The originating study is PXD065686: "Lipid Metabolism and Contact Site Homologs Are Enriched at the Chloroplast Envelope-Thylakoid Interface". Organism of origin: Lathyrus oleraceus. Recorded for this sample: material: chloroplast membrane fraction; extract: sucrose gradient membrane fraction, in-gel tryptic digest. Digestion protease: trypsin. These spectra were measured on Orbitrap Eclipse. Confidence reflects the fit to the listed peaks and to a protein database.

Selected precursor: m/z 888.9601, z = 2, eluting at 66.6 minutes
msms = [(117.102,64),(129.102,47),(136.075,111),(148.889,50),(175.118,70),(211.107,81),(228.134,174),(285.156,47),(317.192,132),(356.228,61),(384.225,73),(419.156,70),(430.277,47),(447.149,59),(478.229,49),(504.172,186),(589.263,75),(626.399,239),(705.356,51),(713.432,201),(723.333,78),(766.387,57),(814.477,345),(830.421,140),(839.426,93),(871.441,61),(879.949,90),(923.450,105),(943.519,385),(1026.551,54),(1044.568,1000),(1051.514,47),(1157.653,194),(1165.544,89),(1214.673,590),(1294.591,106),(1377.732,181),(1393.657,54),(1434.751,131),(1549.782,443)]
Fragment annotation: 175.118 = y1, 317.192 = y3, 430.277 = y4, 626.399 = y6, 713.432 = y7, 814.477 = y8, 943.519 = y9, 1044.568 = y10, 1157.653 = y11, 1214.673 = y12, 1377.732 = y13, 1434.751 = y14, 1549.782 = y15, 839.426 = y16²⁺, 228.134 = b2, 1026.551 = y10-H2O, 766.387 = y15-H2O²⁺, 830.421 = y16-H2O²⁺, 211.107 = b2-NH3, 879.949 = prec-H2O²⁺, 136.075 = imm. Y
Leading candidate: VQN[Deamidated]GYGLTETSPVIAAR
Conf.: confident, 99%
PTMs: deamidation on N3 | Calculated mass: 1775.9054 Da | Mass error: +0.2 ppm | Intensity explained: 78% | Source protein: Acyl-activating enzyme 16 (KIW84_071919, A0A9D4ZWQ7) | Position in protein: 464-480 | Protein's organism: Pisum sativum | Neutral mass: 1775.906 Da